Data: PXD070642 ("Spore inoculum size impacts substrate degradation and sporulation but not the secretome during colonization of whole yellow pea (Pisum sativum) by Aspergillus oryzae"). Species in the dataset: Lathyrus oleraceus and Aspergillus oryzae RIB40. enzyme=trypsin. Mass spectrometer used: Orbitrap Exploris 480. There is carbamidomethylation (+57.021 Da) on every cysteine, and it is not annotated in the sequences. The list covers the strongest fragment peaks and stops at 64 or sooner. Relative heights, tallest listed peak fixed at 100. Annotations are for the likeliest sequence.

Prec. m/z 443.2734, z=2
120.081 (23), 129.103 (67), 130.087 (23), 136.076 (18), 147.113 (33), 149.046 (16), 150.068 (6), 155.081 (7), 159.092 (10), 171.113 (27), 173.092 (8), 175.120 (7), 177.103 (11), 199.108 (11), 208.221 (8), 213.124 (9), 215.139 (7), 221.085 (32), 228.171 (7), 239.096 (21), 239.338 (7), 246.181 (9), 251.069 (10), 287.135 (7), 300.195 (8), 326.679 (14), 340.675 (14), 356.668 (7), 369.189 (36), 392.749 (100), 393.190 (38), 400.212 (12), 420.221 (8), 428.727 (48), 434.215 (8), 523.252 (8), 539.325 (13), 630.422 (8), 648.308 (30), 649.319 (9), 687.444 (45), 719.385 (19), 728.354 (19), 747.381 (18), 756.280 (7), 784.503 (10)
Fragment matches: 147.11 (y1) | 246.18 (y2) | 630.42 (y6) | 687.44 (y7) | 784.50 (y8) | 392.75 (y8²⁺) | 199.11 (b2) | 129.10 (y1-H2O) | 130.09 (y1-NH3) | 228.17 (y2-H2O) | 171.11 (a2)
Suggested sequence: TPGGTILVK, 0.99
Modifications: none
Theoretical neutral mass: 884.5331 Da
Explained intensity: 40%
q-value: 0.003
Taxon: Aspergillus oryzae
Precursor neutral mass: 884.532 Da